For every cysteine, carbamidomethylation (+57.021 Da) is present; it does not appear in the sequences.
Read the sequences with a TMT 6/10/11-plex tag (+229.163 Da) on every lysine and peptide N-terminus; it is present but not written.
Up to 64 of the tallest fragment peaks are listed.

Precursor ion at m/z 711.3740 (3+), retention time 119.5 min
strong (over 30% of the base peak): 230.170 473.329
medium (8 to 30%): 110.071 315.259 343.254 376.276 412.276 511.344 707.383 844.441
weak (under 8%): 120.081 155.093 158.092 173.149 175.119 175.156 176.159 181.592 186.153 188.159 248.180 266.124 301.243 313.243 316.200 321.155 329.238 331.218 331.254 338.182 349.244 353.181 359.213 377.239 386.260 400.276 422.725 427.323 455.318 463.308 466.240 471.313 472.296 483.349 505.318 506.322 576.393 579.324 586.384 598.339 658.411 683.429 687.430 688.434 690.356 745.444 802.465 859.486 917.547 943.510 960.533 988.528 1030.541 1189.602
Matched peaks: 110.07 [H immonium], 120.08 [F immonium], 158.09 [y1-NH3], 175.12 [y1], 230.17 [cleaved tag], 315.26 [a1], 321.16 [y2-NH3], 338.18 [y2], 343.25 [b1], 412.28 [b2], 422.73 [y6++], 466.24 [y3], 483.35 [a3], 511.34 [b3], 579.32 [y4], 658.41 [b4], 690.36 [y5-NH3], 707.38 [y5], 745.44 [b5], 802.47 [b6], 844.44 [y6], 859.49 [b7], 943.51 [y7], 960.53 [a8], 988.53 [b8], 1030.54 [y8], 1189.60 [b10]
Likeliest peptide: LS[Dehydrated]VFSGGENSVHQIQYR (90%)
Elemental formula: C92[13C]4H147N26[15N]O28
Precursor mass error: -0.5 ppm
Precursor neutral mass: 2131.100 Da
Order not shown by the fragments: none

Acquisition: The analysed material came from Sus scrofa domesticus. Conditions of this sample: material: lung tissue; tmt mix: control and hydrogen sulfide inhalation lung samples; fraction: fraction 4. Proteolytic enzyme: trypsin. MS/MS on Orbitrap Fusion Lumos, fragmentation by HCD.